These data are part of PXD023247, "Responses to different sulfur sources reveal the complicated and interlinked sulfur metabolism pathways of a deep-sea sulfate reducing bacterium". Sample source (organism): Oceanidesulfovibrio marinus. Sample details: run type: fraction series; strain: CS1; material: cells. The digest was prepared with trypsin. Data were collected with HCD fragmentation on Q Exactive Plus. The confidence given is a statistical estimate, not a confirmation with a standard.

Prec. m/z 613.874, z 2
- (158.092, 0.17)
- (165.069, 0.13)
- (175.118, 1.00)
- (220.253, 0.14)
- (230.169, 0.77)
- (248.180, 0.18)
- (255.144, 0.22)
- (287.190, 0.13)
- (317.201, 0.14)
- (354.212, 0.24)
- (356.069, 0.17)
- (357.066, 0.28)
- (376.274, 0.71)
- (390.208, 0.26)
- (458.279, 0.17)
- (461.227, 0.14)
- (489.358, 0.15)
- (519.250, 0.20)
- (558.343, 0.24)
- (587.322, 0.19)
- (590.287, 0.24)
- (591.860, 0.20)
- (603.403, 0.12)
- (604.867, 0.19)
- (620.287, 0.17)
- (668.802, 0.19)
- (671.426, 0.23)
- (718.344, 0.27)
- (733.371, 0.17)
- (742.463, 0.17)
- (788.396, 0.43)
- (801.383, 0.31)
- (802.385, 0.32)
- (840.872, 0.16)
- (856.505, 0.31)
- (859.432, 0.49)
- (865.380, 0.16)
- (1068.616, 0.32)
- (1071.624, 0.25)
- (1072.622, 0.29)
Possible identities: {"[TMT6plex]-GTGIIAGGPVR": 0.99}
Elemental formula: C51[13C]4H96N15[15N]O15
Monoisotopic mass: 1225.7346 Da
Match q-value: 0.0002
Source protein: Small ribosomal subunit protein uS5 (rpsE, A0A6P1ZFA3)
Protein positions: 99-109
Organism: Oceanidesulfovibrio marinus
Marked peaks: y1 +R at 175.118, b1 +[TMT6plex]-G at 287.190, b4 +TGI at 558.343, b5 +I at 671.426, b6 +A at 742.463, b8 +GG at 856.505, y1-NH3 at 158.092, y3-NH3 at 354.212, precursor-H2O++ at 604.867, whole tag at 230.169
Likely also present: [TMT6plex]-IDESNAIM[Oxidation]QAESQR, charge 3, m/z 612.97; its peaks: y3 at 390.208, b2 at 458.279, y4 at 519.250, b3 at 587.322, y5 at 590.287, y6 at 718.344, b5 at 788.396, b6 at 859.432, y7 at 865.380